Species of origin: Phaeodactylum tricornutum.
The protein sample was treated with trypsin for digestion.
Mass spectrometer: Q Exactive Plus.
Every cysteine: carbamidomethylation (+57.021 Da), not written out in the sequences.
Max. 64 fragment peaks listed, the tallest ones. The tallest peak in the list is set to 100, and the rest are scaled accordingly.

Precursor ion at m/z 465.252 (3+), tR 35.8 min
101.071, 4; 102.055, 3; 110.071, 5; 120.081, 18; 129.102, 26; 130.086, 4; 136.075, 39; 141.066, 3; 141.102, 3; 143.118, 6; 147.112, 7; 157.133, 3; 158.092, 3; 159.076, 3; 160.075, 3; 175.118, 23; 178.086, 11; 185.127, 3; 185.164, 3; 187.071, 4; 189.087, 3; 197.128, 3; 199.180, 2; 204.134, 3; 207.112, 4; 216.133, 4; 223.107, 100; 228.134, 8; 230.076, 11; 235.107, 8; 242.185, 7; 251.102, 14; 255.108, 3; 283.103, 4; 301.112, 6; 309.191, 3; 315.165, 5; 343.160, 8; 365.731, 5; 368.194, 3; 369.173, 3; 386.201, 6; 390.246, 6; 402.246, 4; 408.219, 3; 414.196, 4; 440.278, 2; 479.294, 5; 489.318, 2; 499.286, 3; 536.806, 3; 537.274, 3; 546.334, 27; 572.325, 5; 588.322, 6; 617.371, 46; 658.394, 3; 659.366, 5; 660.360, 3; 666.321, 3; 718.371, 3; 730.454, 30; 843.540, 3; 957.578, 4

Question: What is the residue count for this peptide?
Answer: Number of residues: 14.

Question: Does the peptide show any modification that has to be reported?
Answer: Nope.

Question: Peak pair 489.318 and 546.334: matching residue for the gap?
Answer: Taking the difference yields 57.016, in agreement with glycine (G), residue mass 57.021.

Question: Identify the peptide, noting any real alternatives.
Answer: SYADGGLLAGVSKR (99%)

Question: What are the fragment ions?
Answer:
* 136.075 = immonium Y
* 157.133 = int. LA-CO
* 158.092 = y1-NH3+
* 159.076 = int. AD-CO
* 175.118 = y1+
* 185.127 = int. LA
* 187.071 = int. AD
* 207.112 = int. YA-CO
* 216.133 = int. SK
* 223.107 = a2+
* 228.134 = int. GGL
* 230.076 = int. DGG
* 235.107 = int. YA
* 251.102 = b2+
* 301.112 = int. ADGG
* 309.191 = y6++
* 315.165 = int. AGVS
* 343.160 = int. DGGL
* 365.731 = y7++
* 390.246 = y3+
* 479.294 = y10++
* 489.318 = y4+
* 536.806 = y11++
* 546.334 = y5+
* 572.325 = y12++
* 617.371 = y6+
* 730.454 = y7+
* 843.540 = y8+
* 957.578 = y10+

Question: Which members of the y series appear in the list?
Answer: y1, y3, y4, y5, y6, y7, y8, y10, y11 and y12.

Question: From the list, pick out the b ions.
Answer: b2.

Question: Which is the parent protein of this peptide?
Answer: Uncharacterized protein (PHATRDRAFT_50051, B7GCR7), residues 117 to 130.